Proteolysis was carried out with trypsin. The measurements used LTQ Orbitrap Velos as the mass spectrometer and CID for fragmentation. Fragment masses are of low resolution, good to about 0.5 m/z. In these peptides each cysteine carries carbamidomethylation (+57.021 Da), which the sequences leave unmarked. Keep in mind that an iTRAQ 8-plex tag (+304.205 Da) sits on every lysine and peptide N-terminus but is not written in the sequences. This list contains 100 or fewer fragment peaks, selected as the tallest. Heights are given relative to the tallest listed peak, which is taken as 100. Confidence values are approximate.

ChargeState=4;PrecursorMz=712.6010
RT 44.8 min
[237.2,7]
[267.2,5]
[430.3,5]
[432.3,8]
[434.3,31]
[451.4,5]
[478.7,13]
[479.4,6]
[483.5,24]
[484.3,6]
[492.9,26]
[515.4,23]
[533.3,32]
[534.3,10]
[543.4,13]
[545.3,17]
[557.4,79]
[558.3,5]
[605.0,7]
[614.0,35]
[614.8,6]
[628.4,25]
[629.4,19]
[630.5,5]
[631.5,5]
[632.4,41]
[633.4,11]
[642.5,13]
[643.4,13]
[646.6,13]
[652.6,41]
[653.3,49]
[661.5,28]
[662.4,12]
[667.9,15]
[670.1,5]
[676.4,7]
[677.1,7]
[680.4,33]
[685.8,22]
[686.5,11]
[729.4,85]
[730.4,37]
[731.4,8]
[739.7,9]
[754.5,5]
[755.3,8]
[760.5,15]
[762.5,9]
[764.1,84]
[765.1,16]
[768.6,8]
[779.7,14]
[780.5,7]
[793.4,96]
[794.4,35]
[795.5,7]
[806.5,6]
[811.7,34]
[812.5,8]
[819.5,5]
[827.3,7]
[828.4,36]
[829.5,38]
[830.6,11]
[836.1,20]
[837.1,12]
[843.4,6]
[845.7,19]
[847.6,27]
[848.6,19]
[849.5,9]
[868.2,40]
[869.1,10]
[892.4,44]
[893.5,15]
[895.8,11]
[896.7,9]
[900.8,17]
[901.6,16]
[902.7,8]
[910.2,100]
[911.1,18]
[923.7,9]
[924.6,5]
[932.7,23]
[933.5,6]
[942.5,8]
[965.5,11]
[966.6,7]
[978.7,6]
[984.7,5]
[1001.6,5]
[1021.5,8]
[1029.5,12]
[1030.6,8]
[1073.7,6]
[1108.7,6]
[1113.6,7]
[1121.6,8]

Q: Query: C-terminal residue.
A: Arginine [R].

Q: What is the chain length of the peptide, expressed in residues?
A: It contains 22 residues.

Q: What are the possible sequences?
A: EVVAGSHELGQDYEHVTM[Oxidation]LQER (0.99)

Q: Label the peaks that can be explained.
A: [(910.2, "b14++"), (793.4, "y6"), (764.1, "b12++"), (557.4, "b8++"), (892.4, "y7"), (632.4, "b3"), (868.2, "y14++"), (829.5, "b6-H2O"), (614.0, "b9++"), (794.4, "y6 13C"), (811.7, "y13++"), (533.3, "b2"), (434.3, "b1"), (661.5, "y10++"), (847.6, "b6"), (492.9, "b7++"), (932.7, "y15++"), (845.7, "b13++"), (848.6, "b6 13C"), (545.3, "y4"), (893.5, "y7 13C"), (760.5, "b5"), (667.9, "y16+++"), (642.5, "b10++"), (1029.5, "y8"), (830.6, "b6-H2O 13C"), (633.4, "b3 13C"), (534.3, "b2 13C"), (739.7, "y19+++"), (1030.6, "y8 13C"), (432.3, "y3"), (1113.6, "b8"), (978.7, "b15++"), (1108.7, "y19++"), (819.5, "a6"), (984.7, "b7")]

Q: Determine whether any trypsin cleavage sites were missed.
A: No, none.

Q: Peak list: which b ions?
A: b1, b2, b3, b5, b6, b7, b8, b9, b10, b12, b13, b14 and b15.

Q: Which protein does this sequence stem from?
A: Spectrin beta chain (Sptbn1, A6JQC5, Rattus norvegicus), residues 1718 to 1739.

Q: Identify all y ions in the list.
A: y3, y4, y6, y7, y8, y10, y13, y14, y15, y16 and y19.